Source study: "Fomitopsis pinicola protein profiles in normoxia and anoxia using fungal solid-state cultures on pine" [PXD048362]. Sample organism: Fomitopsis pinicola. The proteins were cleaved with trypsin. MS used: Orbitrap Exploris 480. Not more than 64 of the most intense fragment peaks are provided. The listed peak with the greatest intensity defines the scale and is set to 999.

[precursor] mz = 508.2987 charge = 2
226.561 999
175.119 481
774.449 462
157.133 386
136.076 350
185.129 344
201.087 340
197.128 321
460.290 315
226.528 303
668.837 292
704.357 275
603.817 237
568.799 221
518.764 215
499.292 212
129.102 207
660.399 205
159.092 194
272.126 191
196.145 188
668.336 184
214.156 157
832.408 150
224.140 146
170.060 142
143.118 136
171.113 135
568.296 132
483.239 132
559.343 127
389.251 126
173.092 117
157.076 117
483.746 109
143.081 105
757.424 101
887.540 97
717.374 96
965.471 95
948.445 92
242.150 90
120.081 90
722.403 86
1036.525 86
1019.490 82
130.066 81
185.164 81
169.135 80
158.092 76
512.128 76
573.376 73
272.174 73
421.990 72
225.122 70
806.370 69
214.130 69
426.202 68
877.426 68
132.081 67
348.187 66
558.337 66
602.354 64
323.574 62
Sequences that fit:
1. QLNSLATLR [0.99]
Modified residues: none
Molecular formula: C43H78N14O14
Calculated monoisotopic mass: 1014.5822 Da
Mass error: +0.6 ppm
Share of listed intensity explained: 24%
Backbone bonds with an ion: 7 of 8
Neutral mass: 1014.583 Da
Peak identities:
158.09 → y1-NH3
175.12 → y1
214.16 → a2
224.14 → b2-H2O
225.12 → b2-NH3
242.15 → b2
389.25 → y3
426.20 → b4-NH3
460.29 → y4
499.29 → prec-H2O²⁺
573.38 → y5
660.40 → y6
757.42 → y7-NH3
774.45 → y7
887.54 → y8